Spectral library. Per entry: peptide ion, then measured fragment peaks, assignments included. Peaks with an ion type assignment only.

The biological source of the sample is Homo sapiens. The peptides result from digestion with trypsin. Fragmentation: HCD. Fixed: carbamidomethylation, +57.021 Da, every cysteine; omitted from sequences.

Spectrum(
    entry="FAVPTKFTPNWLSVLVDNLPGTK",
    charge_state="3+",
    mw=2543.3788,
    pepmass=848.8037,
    peaks={120.08: (0.17, "immonium F"), 159.09: (0.39, "immonium W"), 191.12: (0.19, "a2"), 212.10: (0.05, "int(PN)"), 219.11: (0.79, "b2"), 256.13: (0.05, "int(PGT)"), 305.18: (0.04, "y3"), 318.18: (0.28, "b3"), 327.20: (0.05, "int(PTK)"), 384.22: (0.08, "y4-18"), 398.18: (0.05, "int(PNW)"), 402.24: (1.00, "y4"), 575.32: (0.10, "int(PTKFT)"), 629.36: (0.14, "y6"), 736.40: (0.15, "b13-18^2+"), 744.39: (0.35, "y7"), 785.93: (0.08, "b14-18^2+"), 786.42: (0.16, "b14-17^2+"), 843.46: (0.58, "y8"), 892.49: (0.11, "b8"), 956.54: (0.45, "y9"), 1055.62: (0.16, "y10"), 1085.58: (0.14, "b10-18"), 1103.59: (0.24, "b10"), 1114.11: (0.05, "y20^2+"), 1142.65: (0.47, "y11"), 1289.68: (0.11, "b11")}
)
Match probability: 99%

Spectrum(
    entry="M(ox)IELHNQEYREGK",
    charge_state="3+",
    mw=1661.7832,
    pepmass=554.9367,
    peaks={110.07: (0.47, "immonium H"), 129.10: (0.20, "y1-18"), 136.08: (0.08, "immonium Y"), 197.13: (0.08, "b2-64"), 204.14: (0.15, "y2"), 233.13: (1.00, "a2"), 251.15: (0.09, "int(LH)"), 252.11: (0.09, "int(HN)"), 261.13: (0.24, "b2"), 326.17: (0.08, "b3-64"), 380.20: (0.17, "int(ELH)"), 390.17: (0.19, "b3"), 489.28: (0.09, "y4"), 580.78: (0.09, "y9^2+"), 637.32: (0.22, "y10^2+"), 652.34: (0.41, "y5"), 692.84: (0.17, "y11-18^2+"), 701.84: (0.34, "y11^2+"), 736.35: (0.19, "b6-18"), 763.38: (0.35, "y6-18"), 781.39: (0.42, "y6"), 909.45: (0.32, "y7"), 1006.47: (0.14, "y8-17"), 1023.50: (0.61, "y8")}
)
Match probability: 99%

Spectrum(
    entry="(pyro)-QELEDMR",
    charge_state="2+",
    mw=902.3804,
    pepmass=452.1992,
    peaks={158.09: (0.05, "y1-17"), 175.12: (0.18, "y1"), 213.09: (0.09, "a2"), 215.14: (0.09, "int(EL-28)"), 223.07: (0.01, "b2-18"), 241.08: (0.12, "b2"), 243.13: (0.13, "int(EL)"), 289.13: (0.05, "y2-17"), 306.16: (1.00, "y2"), 323.16: (0.04, "y5-18^2+"), 326.17: (0.04, "a3"), 332.16: (0.05, "y5^2+"), 354.17: (0.08, "b3"), 358.16: (0.05, "int(LED)"), 404.16: (0.01, "y3-17"), 421.19: (0.55, "y3"), 532.22: (0.21, "y4-18"), 550.23: (0.57, "y4"), 663.32: (0.19, "y5")}
)
Match probability: 99%